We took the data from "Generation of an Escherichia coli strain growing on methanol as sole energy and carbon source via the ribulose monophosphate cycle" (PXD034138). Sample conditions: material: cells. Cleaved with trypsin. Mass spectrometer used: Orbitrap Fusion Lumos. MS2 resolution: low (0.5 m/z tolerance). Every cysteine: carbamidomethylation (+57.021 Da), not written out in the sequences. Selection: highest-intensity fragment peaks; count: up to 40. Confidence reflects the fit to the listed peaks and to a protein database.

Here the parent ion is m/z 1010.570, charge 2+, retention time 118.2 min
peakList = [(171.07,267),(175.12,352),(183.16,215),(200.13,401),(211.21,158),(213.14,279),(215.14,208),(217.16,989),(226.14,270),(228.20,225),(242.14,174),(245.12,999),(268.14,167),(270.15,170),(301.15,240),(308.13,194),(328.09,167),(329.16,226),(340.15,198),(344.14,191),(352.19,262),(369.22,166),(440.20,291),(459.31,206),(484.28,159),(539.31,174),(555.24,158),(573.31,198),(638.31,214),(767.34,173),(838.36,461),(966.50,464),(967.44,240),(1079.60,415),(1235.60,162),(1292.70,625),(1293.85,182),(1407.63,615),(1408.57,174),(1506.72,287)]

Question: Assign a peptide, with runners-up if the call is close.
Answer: IGVPFVDGGVIKAEVVAHGR (99%)

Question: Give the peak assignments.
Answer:
175.12	y1
369.22	y3
440.20	y4
539.31	y5
638.31	y6
838.36	y8
966.50	y9
1079.60	y10
1235.60	y12
1292.70	y13
1407.63	y14
1506.72	y15
171.07	b2
270.15	b3
215.14	y2-NH3
352.19	y3-NH3
242.14	a3
767.34	y7 or b8-H2O
967.44	y9 13C
1293.85	y13 13C
1408.57	y14 13C

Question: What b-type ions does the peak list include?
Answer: b2 and b3.

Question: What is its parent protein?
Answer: Large ribosomal subunit protein bL21 (rplU, P0AG49), residues 49 to 68.

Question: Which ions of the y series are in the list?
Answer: y1, y3, y4, y5, y6, y8, y9, y10, y12, y13, y14 and y15.